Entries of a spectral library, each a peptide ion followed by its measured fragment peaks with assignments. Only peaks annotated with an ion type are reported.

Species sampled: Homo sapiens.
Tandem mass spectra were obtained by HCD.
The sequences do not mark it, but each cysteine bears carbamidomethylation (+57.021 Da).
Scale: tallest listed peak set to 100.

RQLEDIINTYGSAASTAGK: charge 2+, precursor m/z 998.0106
{129.1022, 20} y1-H2O
{130.0860, 9} y1-NH3
{136.0752, 9} immonium Y
{147.1124, 15} y1
{186.1233, 11} y2-H2O
{204.1337, 49} y2
{275.1704, 43} y3
{376.2183, 35} y4
{463.2508, 51} y5
{527.2959, 19} b4
{534.2866, 32} y6
{542.2906, 13} b9²⁺
{605.3278, 13} y7
{614.8177, 8} b10-H2O²⁺
{642.3194, 85} b5
{652.3362, 12} b11²⁺
{686.8470, 15} b12-H2O²⁺
{692.3538, 12} y8
{722.3649, 15} b13-H2O²⁺
{722.8669, 16} b13-NH3²⁺
{749.3768, 40} y9
{755.4016, 30} b6
{766.8893, 11} b14²⁺
{767.3940, 12} b14²⁺+i
{868.4904, 56} b7
{912.4388, 21} y10
{982.5307, 27} b8
{989.0056, 49} precursor-H2O²⁺
{989.5022, 100} precursor-NH3²⁺
{1013.5045, 12} y11
{1083.5803, 27} b9
{1127.5303, 25} y12
{1240.6122, 9} y13
{1246.6401, 39} b10
{1303.6542, 16} b11
{1353.7062, 27} y14
{1390.7006, 10} b12
{1461.7369, 22} b13
{1532.7656, 34} b14
{1619.7788, 16} b15
{1720.8307, 13} b16
{1791.9034, 18} b17
{1848.8906, 8} b18
Match probability: 99%

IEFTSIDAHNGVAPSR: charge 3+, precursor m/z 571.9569
{110.0716, 48} immonium H
{120.0810, 84} immonium F
{173.1283, 26} int. SI-CO
{175.1192, 46} y1
{201.1236, 18} int. SI
{209.1040, 7} int. AH
{215.1392, 40} a2
{221.1282, 9} int. FT-CO
{231.1111, 13} int. FT-H2O
{243.1335, 33} b2
{249.1238, 10} int. FT
{252.1086, 6} int. HN
{277.1192, 6} int. EF
{324.1328, 7} int. DAH
{342.1770, 18} y3-NH3
{359.2032, 62} y3
{419.2201, 26} y8²⁺
{430.2411, 76} y4
{454.7390, 24} y9²⁺
{503.7358, 7} y10-NH3²⁺
{512.2521, 25} y10²⁺
{529.3070, 7} y5
{568.7942, 31} y11²⁺
{586.3319, 78} y6
{603.7932, 6} y12-NH3²⁺
{612.3141, 35} y12²⁺
{654.3232, 6} y13-NH3²⁺
{662.8354, 27} y13²⁺
{683.3520, 9} y7-NH3
{700.3725, 100} y7
{736.3705, 24} y14²⁺
{736.8716, 36} y14²⁺+i
{837.4299, 30} y8
{908.4620, 18} y9
{1023.4934, 35} y10
Match probability: 98%

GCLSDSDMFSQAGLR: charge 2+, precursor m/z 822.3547
{101.0715, 19} immonium Q
{104.0534, 8} immonium M
{120.0813, 38} immonium F
{133.0429, 49} immonium C(cam)
{143.1185, 11} int. GL-CO
{171.1130, 12} int. GL
{173.1292, 22} int. LS-CO
{175.1189, 54} y1
{190.0649, 12} a2
{201.1238, 25} int. LS
{218.0595, 100} b2
{288.2046, 11} y2
{331.1440, 28} b3
{345.2238, 18} y3
{416.2631, 22} y4
{631.3537, 46} y6
{778.4218, 32} y7
{909.4674, 39} y8
{1024.4957, 37} y9
{1111.5256, 51} y10
{1226.5581, 35} y11
{1313.5841, 79} y12
{1426.6721, 24} y13
Match probability: 90%